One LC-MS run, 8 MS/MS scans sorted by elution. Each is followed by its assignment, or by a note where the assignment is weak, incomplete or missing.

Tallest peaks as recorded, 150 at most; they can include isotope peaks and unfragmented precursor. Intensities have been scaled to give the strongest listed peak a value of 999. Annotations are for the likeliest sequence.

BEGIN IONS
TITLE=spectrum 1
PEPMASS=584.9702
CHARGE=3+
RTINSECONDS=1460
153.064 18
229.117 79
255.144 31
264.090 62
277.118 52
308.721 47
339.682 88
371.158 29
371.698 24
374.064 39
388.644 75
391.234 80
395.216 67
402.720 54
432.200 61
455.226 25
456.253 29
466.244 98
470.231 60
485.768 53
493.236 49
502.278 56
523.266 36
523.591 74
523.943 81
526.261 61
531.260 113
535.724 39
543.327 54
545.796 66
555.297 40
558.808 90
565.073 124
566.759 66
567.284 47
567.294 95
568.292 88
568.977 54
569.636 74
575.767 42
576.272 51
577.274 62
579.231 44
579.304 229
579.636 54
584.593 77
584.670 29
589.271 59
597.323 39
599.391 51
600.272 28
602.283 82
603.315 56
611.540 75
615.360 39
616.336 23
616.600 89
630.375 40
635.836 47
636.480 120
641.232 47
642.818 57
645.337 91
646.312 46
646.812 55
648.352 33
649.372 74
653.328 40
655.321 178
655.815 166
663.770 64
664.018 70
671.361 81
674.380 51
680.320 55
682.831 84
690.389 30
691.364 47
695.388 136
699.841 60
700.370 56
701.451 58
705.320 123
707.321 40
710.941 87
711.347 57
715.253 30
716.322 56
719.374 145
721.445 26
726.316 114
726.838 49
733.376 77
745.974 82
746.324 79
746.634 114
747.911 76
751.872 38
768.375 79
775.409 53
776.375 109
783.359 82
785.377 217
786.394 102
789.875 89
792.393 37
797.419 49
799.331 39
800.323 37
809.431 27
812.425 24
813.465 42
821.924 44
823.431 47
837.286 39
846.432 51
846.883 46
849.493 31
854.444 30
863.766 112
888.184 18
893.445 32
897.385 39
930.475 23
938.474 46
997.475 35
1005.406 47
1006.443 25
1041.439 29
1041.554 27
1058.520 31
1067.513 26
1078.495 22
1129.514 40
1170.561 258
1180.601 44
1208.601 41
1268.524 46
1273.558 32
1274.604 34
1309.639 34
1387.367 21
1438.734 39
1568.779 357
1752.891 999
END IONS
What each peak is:
466.24: y3
567.29: y4
695.39: y5
809.43: y6
938.47: y7
1067.51: y8
1180.60: y9
1309.64: y10
655.32: y10(2+)
719.37: y11(2+)
1568.78: y12
1058.52: b9
339.68: y5-NH3(2+)
646.81: y10-NH3(2+)
776.38: y12-NH3(2+)
555.30: b5-H2O
797.42: b7-H2O
579.30: precursor-NH3(3+)
579.64: precursor-NH3(3+) 13C
Sequences that fit: {"AIMKEIEENKTQYR": "confident, 99%"}
Precursor error: +0.7 ppm
Bond coverage: 10 of 13

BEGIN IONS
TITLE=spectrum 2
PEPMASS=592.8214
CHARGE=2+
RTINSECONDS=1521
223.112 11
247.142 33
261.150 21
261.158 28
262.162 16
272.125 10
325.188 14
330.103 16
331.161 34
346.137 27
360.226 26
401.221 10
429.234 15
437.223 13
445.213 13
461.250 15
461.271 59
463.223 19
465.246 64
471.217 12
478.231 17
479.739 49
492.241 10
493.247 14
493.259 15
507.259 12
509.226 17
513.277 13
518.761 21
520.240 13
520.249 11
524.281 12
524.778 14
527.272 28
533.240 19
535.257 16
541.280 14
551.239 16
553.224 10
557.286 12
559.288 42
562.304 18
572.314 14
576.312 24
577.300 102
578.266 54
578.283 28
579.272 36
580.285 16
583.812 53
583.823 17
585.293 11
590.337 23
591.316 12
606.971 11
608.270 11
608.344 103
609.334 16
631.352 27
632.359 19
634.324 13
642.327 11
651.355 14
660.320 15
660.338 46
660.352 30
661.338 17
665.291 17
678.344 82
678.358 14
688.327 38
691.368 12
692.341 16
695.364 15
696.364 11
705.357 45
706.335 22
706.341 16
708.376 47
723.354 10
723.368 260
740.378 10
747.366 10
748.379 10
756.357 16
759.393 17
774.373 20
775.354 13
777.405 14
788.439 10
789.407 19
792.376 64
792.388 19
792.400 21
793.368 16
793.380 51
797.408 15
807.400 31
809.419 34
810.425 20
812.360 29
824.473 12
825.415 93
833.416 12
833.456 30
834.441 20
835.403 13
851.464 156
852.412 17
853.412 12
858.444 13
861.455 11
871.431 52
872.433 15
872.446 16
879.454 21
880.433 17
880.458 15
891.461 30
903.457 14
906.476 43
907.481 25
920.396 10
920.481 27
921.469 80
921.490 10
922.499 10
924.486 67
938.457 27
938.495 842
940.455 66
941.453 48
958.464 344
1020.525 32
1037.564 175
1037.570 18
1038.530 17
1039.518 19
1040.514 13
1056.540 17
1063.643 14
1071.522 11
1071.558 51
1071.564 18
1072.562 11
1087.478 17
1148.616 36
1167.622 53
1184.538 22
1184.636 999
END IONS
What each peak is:
261.16: y2
360.23: y3
461.27: y4
608.34: y5
723.37: y6
851.46: y7
938.50: y8
1037.56: y9
247.14: b2
577.30: b5
825.42: b7
924.49: b8
1038.53: b9
590.34: y5-H2O
705.36: y6-H2O
706.34: y6-NH3
833.46: y7-H2O
834.44: y7-NH3
920.48: y8-H2O
921.47: y8-NH3
559.29: b5-H2O
807.40: b7-H2O
906.48: b8-H2O
1020.53: b9-H2O
583.81: precursor-H2O(2+)
1184.64: precursor
331.16: int(SKD)
463.22: int(DFTV)
478.23: int(SKDF)
907.48: b8-H2O 13C
921.49: y8-H2O 13C
922.50: y8-H2O 13C2
Sequences that fit: {"FVSKDFTVNK": "confident, 99%"}
Precursor error: +3.8 ppm
Bond coverage: 9 of 9

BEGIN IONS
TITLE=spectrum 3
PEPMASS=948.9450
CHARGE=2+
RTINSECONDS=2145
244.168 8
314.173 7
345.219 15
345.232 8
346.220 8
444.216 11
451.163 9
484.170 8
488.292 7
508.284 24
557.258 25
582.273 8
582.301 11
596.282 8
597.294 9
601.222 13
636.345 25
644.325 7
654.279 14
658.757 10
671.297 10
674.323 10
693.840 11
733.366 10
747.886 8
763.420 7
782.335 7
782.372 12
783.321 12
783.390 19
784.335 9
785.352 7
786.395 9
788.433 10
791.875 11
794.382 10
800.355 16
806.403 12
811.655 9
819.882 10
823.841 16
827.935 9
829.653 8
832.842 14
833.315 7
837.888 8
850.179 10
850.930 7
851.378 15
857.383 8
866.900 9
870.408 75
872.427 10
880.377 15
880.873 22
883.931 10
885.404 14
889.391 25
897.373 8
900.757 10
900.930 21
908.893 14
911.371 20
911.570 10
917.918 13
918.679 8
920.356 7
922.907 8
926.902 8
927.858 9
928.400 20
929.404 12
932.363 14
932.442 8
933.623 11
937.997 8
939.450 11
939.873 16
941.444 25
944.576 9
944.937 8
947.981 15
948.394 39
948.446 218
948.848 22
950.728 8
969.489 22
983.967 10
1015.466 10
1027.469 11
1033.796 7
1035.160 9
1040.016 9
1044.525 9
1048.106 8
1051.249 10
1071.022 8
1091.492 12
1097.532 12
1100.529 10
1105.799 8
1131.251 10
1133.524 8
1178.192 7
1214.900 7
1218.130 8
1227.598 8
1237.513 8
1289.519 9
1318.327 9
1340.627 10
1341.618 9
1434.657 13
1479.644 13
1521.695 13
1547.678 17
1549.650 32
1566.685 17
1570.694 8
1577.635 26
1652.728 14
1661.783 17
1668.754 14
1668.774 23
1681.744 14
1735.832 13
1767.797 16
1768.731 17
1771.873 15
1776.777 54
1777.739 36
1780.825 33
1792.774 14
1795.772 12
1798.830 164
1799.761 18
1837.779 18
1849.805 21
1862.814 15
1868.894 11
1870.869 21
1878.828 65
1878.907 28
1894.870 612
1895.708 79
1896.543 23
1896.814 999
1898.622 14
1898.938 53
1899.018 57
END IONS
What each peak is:
345.22: y3
508.28: y4
636.35: y5
783.39: y6
870.41: y7
969.49: y8
1340.63: y11
785.35: y13(2+)
1668.77: y14
557.26: b5
671.30: b6
928.40: b8
1027.47: b9
654.28: b6-NH3
782.34: b7-NH3
911.37: b8-NH3
929.40: b8 13C
Sequences that fit: {"IDVDNNQEVSM[Oxidation]QYGIR": "probable, 85%"}
Precursor error: +3.7 ppm
Bond coverage: 10 of 15

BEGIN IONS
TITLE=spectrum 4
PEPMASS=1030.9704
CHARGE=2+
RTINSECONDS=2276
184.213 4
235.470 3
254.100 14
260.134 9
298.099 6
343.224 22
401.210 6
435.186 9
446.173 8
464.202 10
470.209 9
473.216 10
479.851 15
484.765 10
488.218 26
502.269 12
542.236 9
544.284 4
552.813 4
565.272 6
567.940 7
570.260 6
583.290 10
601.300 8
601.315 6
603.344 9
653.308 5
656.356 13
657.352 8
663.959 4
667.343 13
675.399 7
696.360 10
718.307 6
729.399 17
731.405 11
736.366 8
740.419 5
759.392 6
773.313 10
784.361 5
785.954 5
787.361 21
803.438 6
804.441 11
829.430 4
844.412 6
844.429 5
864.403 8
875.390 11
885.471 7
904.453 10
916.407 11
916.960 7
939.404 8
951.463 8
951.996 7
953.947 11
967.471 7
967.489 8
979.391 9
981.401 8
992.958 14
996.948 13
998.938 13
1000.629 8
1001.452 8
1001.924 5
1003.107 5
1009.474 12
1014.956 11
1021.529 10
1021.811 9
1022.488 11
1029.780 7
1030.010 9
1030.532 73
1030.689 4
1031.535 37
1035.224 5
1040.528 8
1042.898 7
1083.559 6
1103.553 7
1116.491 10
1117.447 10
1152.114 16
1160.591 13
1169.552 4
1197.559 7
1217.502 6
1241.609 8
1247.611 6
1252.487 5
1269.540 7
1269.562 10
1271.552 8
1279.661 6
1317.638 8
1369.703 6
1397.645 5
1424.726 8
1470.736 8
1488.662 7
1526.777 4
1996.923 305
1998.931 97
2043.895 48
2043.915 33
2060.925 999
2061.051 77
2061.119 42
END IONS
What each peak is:
979.39: y7
1217.50: y9
787.36: y12(2+)
488.22: b4
601.30: b5
729.40: b6
844.41: b7
1197.56: b10
653.31: y5-CH4SO
470.21: b4-H2O
583.29: b5-H2O
1169.55: a10
2060.93: precursor
Sequences that fit: {"AWTELKDTHDFFM[Oxidation]M[Oxidation]TR": "possible, 60%"}

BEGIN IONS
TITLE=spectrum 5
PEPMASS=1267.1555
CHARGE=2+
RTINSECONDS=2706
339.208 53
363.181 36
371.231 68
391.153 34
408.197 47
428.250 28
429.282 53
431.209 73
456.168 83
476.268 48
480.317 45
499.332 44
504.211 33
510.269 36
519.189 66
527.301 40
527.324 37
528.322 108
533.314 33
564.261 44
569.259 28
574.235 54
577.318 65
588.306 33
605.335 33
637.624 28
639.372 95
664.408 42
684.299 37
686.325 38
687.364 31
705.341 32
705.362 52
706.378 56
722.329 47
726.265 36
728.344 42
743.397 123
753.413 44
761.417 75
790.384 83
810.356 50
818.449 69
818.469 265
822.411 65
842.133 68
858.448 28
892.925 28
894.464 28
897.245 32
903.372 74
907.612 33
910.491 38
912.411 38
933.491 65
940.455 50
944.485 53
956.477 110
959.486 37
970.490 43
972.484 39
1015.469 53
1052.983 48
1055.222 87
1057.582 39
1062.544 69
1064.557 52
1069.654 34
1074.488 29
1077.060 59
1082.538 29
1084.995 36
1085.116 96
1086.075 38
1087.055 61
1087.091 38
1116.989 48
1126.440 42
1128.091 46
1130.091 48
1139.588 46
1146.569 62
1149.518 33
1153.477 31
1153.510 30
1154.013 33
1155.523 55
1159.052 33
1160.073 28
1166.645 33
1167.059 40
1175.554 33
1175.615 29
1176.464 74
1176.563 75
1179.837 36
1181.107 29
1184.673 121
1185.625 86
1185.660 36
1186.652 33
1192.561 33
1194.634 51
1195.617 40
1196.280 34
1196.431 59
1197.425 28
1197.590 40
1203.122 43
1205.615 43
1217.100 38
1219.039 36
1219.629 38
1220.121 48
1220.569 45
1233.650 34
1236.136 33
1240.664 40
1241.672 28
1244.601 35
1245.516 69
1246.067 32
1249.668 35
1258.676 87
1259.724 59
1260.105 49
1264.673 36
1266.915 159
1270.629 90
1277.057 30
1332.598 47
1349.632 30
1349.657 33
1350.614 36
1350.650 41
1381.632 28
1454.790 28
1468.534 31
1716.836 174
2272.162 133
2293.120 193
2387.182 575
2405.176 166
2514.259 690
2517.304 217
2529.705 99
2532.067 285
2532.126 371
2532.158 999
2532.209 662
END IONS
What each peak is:
363.18: y3
476.27: y4
577.32: y5
818.47: y7
933.49: y8
1062.54: y9
1349.66: y12
1146.57: y21(2+)
2405.18: y22
1203.12: y22(2+)
371.23: b3
428.25: b4
527.32: b5
743.40: b7
1184.67: b11
1086.08: b20(2+)
2272.16: b21
2387.18: b22
687.36: y6-H2O
1332.60: y12-NH3
940.46: b9-NH3
1166.65: b11-H2O
970.49: b18-NH3(2+)
1077.06: b20-H2O(2+)
1128.09: b21-NH3(2+)
1350.65: y12 13C
Sequences that fit: {"KLEGVSEDVVKGTEEDIQTLTDK": "confident, 99%"}
Precursor error: +6.2 ppm
Bond coverage: 15 of 22

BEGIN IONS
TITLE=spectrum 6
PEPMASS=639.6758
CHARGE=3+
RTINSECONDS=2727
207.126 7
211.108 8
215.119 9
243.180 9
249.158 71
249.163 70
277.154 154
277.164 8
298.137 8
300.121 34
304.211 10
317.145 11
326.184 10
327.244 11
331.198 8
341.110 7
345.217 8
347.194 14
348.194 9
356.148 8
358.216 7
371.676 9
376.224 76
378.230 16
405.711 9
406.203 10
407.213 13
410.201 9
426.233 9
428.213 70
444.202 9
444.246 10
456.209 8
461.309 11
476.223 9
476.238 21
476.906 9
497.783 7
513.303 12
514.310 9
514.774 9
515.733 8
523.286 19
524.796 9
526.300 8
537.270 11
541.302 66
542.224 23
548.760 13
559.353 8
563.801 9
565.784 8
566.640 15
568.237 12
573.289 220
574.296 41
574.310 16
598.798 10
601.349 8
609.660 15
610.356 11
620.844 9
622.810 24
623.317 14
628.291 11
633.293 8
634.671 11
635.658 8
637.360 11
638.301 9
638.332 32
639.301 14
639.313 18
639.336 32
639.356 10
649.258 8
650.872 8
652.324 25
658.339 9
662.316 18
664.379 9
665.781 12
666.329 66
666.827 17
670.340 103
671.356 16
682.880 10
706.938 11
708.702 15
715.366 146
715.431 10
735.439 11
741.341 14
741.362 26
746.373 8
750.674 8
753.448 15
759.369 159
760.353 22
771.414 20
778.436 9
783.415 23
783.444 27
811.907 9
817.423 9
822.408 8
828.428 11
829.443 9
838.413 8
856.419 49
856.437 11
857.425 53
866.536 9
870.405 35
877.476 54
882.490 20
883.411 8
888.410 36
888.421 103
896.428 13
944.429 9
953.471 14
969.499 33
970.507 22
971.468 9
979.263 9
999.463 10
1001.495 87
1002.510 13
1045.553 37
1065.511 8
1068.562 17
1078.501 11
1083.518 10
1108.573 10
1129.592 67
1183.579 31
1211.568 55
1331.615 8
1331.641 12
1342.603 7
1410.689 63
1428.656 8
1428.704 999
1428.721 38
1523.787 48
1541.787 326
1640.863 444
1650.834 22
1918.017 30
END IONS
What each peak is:
347.19: y3
476.24: y4
573.29: y5
759.37: y6
888.41: y7
1001.50: y8
1129.59: y9
622.81: y10(2+)
1331.64: y11
666.33: y11(2+)
1428.70: y12
1541.79: y13
1640.86: y14
877.48: y15(2+)
277.15: b2
376.22: b3
741.36: y6-H2O
371.68: y6-NH3(2+)
870.41: y7-H2O
1410.69: y12-H2O
1523.79: y13-H2O
358.22: b3-H2O
249.16: a2
300.12: int(PSD)
356.15: int(PEE)
428.21: int(PSDK)
444.25: int(SDKL)
541.30: int(PSDKL)
542.22: int(EWPE)
670.34: int(PSDKLE)
574.30: y5 13C
623.32: y10(2+) 13C
666.83: y11(2+) 13C
Sequences that fit: {"YIVLPSDKLEWPEEAK": "confident, 99%"}
Precursor error: +6.5 ppm
Bond coverage: 13 of 15

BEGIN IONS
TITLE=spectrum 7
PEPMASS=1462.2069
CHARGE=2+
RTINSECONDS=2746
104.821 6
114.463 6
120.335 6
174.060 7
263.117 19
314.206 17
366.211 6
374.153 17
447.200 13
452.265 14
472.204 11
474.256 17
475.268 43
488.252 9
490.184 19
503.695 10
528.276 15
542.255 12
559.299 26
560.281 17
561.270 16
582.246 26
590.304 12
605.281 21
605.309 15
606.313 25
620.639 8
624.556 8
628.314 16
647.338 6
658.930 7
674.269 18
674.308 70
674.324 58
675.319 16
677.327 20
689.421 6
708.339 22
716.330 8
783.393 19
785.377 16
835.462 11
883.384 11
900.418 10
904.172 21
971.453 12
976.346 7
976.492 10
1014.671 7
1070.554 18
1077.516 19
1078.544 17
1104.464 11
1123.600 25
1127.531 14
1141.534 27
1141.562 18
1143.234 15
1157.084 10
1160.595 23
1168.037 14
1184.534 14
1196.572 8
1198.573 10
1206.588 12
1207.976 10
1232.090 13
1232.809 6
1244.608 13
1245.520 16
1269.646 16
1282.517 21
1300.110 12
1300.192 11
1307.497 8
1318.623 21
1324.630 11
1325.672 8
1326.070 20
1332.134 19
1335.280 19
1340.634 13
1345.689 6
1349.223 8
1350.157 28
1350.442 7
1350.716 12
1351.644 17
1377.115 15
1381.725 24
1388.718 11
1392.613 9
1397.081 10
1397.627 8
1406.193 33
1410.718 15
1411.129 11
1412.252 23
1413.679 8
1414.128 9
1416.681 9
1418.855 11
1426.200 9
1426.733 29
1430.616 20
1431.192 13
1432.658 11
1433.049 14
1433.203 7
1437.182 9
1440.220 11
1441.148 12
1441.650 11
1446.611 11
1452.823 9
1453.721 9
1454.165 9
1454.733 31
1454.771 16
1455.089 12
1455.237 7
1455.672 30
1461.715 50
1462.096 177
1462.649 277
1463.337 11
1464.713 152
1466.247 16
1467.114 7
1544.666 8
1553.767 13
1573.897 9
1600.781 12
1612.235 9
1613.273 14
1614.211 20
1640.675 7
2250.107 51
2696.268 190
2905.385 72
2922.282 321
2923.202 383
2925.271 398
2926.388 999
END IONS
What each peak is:
605.31: y5
976.49: y9
1196.57: y11
1324.63: y12
2250.11: y22
1300.11: y25(2+)
2696.27: y26
488.25: b4
559.30: b5
674.31: b6
900.42: b8
971.45: b9
1141.56: b11
542.26: b5-NH3
883.38: b8-NH3
Sequences that fit: {"NLPYADPEAGLSSGNLQGYQSGVMPTTR": "probable, 90%"}
Precursor error: +6.0 ppm
Bond coverage: 12 of 27

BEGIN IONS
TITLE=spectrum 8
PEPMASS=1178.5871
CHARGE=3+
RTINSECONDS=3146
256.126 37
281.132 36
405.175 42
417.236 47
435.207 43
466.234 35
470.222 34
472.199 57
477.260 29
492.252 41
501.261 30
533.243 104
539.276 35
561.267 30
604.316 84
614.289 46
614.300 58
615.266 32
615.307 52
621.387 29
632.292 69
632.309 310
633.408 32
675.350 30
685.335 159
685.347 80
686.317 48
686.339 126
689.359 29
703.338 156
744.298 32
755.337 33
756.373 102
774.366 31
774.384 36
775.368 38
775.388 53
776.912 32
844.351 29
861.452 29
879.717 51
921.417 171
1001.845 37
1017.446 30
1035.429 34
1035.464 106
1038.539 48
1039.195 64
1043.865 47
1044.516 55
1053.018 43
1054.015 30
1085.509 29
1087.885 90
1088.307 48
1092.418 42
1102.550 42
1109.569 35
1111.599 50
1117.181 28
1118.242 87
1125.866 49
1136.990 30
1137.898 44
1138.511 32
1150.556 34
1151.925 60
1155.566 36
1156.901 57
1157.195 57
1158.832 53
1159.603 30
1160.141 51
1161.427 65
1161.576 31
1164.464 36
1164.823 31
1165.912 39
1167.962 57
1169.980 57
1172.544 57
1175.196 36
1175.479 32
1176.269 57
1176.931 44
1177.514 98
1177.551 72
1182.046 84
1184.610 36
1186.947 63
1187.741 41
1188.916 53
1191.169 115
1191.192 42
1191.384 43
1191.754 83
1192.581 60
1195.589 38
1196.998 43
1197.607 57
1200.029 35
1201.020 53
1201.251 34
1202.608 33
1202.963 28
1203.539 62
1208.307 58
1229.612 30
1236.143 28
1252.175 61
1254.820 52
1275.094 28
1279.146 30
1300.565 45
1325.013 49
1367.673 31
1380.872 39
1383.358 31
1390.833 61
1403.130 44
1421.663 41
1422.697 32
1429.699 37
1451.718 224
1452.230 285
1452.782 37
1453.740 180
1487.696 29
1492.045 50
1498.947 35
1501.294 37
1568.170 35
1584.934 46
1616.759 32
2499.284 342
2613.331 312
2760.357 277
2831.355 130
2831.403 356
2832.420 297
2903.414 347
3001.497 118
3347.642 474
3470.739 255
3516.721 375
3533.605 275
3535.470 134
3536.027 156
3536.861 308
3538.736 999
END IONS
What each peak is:
1053.02: y18(2+)
1109.57: y19(2+)
2499.28: y22
2613.33: y23
2760.36: y24
2831.40: y25
1451.72: y26(2+)
3001.50: y27
3347.64: y30
405.18: b4
533.24: b5
632.31: b6
703.34: b7
774.38: b8
921.42: b9
1035.46: b10
1429.70: b14
1044.52: y18-NH3(2+)
256.13: b3-H2O
614.30: b6-H2O
685.34: b7-H2O
686.32: b7-NH3
756.37: b8-H2O
1017.45: b10-H2O
604.32: a6
675.35: a7
686.34: b7-H2O 13C
1452.23: y26(2+) 13C
2832.42: y25 13C
Sequences that fit: {"SVSMQVAAM[Oxidation]NPIALDETAVSQETIDKELEIER": "probable, 90%"}
Precursor error: +3.3 ppm
Bond coverage: 10 of 31

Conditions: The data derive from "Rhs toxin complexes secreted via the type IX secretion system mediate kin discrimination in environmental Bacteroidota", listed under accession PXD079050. Origin (species): Chryseobacterium nematophagum. Conditions of this sample: material: culture supernatant (secreted proteins); time: overnight culture; extract: TCA precipitation. The digest was prepared with trypsin. Instrument for these spectra: timsTOF HT.